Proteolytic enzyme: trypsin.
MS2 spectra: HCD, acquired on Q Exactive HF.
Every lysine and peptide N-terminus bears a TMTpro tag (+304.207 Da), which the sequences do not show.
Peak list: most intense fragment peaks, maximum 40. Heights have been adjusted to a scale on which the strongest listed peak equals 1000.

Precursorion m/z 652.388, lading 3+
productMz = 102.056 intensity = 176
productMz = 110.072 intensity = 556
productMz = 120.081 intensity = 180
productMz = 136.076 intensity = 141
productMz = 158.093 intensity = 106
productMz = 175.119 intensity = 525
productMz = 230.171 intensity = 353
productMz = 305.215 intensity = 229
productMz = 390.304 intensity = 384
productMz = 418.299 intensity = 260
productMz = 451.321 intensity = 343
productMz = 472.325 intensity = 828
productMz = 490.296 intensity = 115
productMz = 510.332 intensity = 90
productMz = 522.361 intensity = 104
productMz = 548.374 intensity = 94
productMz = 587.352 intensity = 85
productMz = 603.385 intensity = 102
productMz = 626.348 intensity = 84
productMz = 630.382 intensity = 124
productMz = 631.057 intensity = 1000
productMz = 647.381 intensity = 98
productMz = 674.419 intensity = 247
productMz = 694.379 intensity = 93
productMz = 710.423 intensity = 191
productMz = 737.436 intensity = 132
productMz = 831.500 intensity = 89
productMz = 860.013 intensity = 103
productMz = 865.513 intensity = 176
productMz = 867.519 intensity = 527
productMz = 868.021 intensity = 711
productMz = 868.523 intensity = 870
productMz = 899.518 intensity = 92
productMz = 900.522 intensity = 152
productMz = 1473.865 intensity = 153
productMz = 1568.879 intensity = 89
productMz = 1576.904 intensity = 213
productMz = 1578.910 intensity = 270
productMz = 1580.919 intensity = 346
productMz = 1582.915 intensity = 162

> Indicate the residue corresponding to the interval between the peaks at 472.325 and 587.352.
The gap is 115.027, which matches aspartate (D), residue mass 115.027.

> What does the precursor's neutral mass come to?
Multiplying (m/z − 1.00728) by 3 gives a neutral mass of 1954.142 Da.

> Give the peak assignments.
175.12 -> y(1) +R; 472.33 -> y(4) +LAL; 587.35 -> y(5) +D; 510.33 -> y(6) 2+ +K; 418.30 -> b(1) +I; 694.38 -> b(3) +M[+15.9949]E; 158.09 -> y(1)-NH3; 1473.87 -> y(10)-CH4SO; 630.38 -> b(3)-CH4SO; 1578.91 -> b(8)-H2O; 390.30 -> a(1); 631.06 -> parent-CH4SO 3+; 102.06 -> imm E; 305.22 -> whole tag

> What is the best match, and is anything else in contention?
IM[+15.9949]ELEKDLALR
Chance of being right: 99%
Alternatives: none

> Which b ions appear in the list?
b1 and b3.